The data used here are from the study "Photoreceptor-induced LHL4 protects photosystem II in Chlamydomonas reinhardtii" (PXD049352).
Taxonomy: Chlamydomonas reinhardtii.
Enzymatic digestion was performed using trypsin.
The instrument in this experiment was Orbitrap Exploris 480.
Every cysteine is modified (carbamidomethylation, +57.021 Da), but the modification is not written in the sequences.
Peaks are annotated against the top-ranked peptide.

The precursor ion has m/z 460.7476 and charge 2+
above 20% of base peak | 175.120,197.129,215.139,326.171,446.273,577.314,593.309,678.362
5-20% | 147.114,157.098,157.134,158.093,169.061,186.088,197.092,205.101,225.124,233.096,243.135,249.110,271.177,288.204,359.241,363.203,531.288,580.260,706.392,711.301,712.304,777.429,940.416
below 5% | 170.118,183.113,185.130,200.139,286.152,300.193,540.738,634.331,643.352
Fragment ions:
175.120 y1
288.204 y2
359.241 y3
446.273 y4
577.314 y5
678.362 y6
243.135 b2
158.093 y1-NH3
271.177 y2-NH3
225.124 b2-H2O
326.171 b3-H2O
215.139 a2
157.134 int. AL-CO
185.130 int. AL
205.101 int. TM-CO
233.096 int. TM
Proposed peptide: EITMSALR - 0.99
PTMs: none
Calculated mass: 919.4797 Da
Cleavages seen: 6 of 7
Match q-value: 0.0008
Order not fixed by the main ion series: E1-I2